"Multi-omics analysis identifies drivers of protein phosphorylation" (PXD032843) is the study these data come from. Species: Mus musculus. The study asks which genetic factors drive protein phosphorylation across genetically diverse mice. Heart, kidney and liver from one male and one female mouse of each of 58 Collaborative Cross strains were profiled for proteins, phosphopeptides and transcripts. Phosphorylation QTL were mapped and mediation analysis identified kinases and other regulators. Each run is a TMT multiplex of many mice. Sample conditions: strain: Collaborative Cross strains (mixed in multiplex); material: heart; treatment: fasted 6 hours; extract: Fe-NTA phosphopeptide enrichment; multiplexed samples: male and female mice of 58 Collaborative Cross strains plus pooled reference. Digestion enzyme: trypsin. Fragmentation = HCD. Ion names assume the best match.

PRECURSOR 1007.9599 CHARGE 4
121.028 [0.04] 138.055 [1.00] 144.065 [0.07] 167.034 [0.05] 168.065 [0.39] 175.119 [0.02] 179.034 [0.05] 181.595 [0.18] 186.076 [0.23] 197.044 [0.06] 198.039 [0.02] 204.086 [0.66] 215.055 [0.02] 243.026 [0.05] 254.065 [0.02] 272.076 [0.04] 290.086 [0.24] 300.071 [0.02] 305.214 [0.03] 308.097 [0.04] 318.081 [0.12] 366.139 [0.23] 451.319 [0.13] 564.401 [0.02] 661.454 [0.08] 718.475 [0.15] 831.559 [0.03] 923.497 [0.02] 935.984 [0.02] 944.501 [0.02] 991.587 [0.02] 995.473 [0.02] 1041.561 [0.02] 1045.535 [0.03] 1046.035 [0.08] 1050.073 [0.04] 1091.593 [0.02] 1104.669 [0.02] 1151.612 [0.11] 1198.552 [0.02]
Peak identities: 451.319: y1+ | 564.401: y2+ | 661.454: y3+ | 718.475: y4+ | 831.559: y5+ | 991.587: y6+ | 1104.669: y7+ | 995.473: b6+ | 138.055: ox HexNAc fragment | 144.065: ox HexNAc fragment | 168.065: ox HexNAc-2H2O | 186.076: ox HexNAc-H2O | 204.086: ox HexNAc | 290.086: ox NeuGc-H2O | 308.097: ox NeuGc | 366.139: ox HexHexNAc | 1050.073: Y0++ | 1151.612: Y1++ | 305.214: intact tag
Best match: (+304.21)-N(+1929.67)STLC(+57.02)DLC(+57.02)IGPLK(+304.21)
Assignment confidence: 90%
PTMs: a TMTpro tag on the N-terminus, an N-glycan of composition HexNAc4Hex5NeuGc1 on N1, carbamidomethylation on C5, carbamidomethylation on C8 and a TMTpro tag on K13; Theoretical neutral mass: 4027.8131 Da; Explained intensity: 79%; Cleavages seen: 7 of 12; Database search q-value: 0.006; Measured neutral mass: 4027.810 Da